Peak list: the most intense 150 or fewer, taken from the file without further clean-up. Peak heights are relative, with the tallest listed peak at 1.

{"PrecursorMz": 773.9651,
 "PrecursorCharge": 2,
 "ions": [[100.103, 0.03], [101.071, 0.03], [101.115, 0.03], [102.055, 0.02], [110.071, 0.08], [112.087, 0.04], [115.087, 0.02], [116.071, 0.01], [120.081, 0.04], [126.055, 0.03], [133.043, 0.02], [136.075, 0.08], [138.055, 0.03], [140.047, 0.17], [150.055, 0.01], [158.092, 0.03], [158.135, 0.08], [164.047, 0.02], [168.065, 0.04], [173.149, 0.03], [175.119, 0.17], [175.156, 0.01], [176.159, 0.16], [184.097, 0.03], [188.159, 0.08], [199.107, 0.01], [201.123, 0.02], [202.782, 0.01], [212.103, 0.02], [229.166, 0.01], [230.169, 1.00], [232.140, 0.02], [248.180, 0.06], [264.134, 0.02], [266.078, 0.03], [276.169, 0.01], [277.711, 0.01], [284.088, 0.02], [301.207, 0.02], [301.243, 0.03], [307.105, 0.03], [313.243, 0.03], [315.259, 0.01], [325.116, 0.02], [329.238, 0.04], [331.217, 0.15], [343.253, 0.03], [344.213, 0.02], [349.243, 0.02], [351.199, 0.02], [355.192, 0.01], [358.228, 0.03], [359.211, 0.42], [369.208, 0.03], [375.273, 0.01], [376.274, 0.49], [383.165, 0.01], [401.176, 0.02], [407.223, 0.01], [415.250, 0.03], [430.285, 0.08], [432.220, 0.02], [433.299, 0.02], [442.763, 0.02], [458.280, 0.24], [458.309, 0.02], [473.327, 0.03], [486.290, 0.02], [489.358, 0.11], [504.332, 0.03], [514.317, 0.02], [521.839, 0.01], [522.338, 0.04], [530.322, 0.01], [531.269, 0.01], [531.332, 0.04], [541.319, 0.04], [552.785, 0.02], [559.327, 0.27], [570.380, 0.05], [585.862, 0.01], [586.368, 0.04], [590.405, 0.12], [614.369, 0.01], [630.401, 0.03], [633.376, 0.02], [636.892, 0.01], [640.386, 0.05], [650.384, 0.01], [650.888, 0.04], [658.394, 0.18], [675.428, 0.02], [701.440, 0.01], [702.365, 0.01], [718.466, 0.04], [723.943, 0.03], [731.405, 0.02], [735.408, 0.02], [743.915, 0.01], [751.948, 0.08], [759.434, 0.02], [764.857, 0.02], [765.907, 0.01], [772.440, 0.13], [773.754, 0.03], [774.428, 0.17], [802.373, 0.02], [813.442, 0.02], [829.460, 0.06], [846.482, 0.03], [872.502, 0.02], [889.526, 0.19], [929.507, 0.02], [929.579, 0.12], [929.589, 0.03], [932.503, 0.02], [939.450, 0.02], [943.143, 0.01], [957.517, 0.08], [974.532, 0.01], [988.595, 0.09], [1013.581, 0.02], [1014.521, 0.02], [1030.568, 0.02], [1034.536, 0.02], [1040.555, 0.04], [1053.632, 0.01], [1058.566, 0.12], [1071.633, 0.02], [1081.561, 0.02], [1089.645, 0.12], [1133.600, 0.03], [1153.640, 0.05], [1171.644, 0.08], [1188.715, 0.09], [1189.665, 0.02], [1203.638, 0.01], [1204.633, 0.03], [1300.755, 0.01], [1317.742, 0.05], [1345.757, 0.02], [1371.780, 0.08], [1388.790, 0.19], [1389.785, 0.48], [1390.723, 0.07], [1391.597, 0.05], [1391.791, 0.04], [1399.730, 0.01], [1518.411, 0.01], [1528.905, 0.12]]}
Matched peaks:
* 376.274 = y1 +K(tmt)
* 489.358 = y2 +I
* 590.405 = y3 +T
* 718.466 = y4 +Q
* 889.526 = y6 +NG
* 988.595 = y7 +V
* 1089.645 = y8 +T
* 1188.715 = y9 +V
* 359.211 = b1 +(tmt)-E
* 458.280 = b2 +V
* 559.327 = b3 +T
* 658.394 = b4 +V
* 829.460 = b6 +NG
* 957.517 = b7 +Q
* 1058.566 = b8 +T
* 1171.644 = b9 +I
* 701.440 = y4-17
* 872.502 = y6-17
* 486.290 = y7-17^2
* 1071.633 = y8-18
* 541.319 = b3-18
* 640.386 = b4-18
* 1040.555 = b8-18
* 1153.640 = b9-18
* 331.217 = a1
* 430.285 = a2
* 531.332 = a3
* 630.401 = a4
* 1030.568 = a8
* 201.123 = int VT
* 401.176 = int NGQT
* 101.071 = imm. Q
* 102.055 = imm. E
* 230.169 = tag ion
Candidate peptides:
- (tmt)-EVTVNGQTIK(tmt) (99%)
PTMs: a TMT 6/10/11-plex tag on the N-terminus and a TMT 6/10/11-plex tag on K10
Formula: C62[13C]8H121N15[15N]2O21
Error: +1.6 ppm
Intensity explained: 49%
Bond coverage: 8 of 9
Species: Nematostella vectensis
Order taken from the database: N5-G6

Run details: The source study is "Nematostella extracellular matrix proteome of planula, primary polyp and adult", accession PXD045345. Origin (species): Nematostella vectensis. Conditions of this sample: material: decellularized mesoglea (extracellular matrix). Proteolysis: trypsin. The instrument in this experiment was Q Exactive.